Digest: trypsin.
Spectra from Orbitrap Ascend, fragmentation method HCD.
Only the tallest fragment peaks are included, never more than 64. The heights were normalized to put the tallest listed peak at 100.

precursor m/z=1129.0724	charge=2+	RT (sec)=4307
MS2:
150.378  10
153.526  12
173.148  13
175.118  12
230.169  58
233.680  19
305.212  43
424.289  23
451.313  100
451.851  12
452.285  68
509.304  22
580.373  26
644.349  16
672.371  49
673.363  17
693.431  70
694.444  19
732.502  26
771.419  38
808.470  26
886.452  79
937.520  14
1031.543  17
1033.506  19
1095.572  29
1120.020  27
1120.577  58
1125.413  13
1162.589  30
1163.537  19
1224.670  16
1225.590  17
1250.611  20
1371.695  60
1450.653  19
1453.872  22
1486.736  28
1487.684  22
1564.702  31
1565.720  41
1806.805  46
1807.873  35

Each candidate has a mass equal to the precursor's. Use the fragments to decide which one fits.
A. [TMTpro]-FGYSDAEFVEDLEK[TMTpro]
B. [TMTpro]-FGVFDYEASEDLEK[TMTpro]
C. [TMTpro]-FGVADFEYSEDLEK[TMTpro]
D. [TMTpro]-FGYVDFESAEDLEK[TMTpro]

It's D: [TMTpro]-FGYVDFESAEDLEK[TMTpro]. Ion types: b and y; matched: 9 for A, 10 for B, 8 for C and 14 for D.

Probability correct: 99%
Annotation:
  305.212 whole tag
  424.289 a1
  451.313 y1
  452.285 b1
  509.304 b2
  580.373 y2
  672.371 b3
  808.470 y4
  886.452 b5
  937.520 y5
  1095.572 y7
  1120.577 prec-NH3²⁺
  1162.589 b7
  1371.695 y9
  1486.736 y10
  1564.702 b11
  1806.805 b13